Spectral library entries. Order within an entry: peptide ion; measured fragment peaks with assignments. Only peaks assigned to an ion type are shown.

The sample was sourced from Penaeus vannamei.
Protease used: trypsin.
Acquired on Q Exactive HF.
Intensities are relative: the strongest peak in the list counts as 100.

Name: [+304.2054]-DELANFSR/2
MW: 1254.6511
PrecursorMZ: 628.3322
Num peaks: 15
112.087 12 imm. R-NH3
158.092 19 y1-NH3
175.119 62 y1
245.122 11 y2-NH3
420.236 100 b1
506.231 8 y4-NH3
549.281 24 b2
594.300 14 y5
619.324 13 precursor-H2O(2+)
662.369 19 b3
707.382 23 y6
733.401 15 b4
818.410 8 y7-H2O
836.424 44 y7
847.439 23 b5
Assignment confidence: 99%

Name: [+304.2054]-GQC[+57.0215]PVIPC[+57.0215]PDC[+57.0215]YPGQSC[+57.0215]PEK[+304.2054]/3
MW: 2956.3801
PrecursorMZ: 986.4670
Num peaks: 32
133.043 7 imm. C(cam)
136.076 9 imm. Y
213.087 6 int PD
230.094 14 int C[+57.0215]P-CO
258.091 37 int C[+57.0215]P
283.140 15 int PGQ
345.122 7 int SC[+57.0215]P
362.231 8 b1
370.170 5 int PGQS
373.117 24 int C[+57.0215]PD
451.315 28 y1
470.172 13 int PC[+57.0215]PD
490.290 20 b2
536.178 7 int PDC[+57.0215]Y
603.807 27 y8(2+)
622.325 9 a3
630.202 7 int PC[+57.0215]PDC[+57.0215]
650.321 39 b3
677.412 50 y3
747.373 6 b4
793.259 6 int PC[+57.0215]PDC[+57.0215]Y
818.449 17 a5
837.444 13 y4
846.442 63 b5
871.387 5 y12(2+)
924.473 19 y5
931.533 19 a6
959.526 100 b6
1109.556 7 y7
1188.614 5 a8
1206.607 46 y8
1216.609 9 b8
Assignment confidence: 99%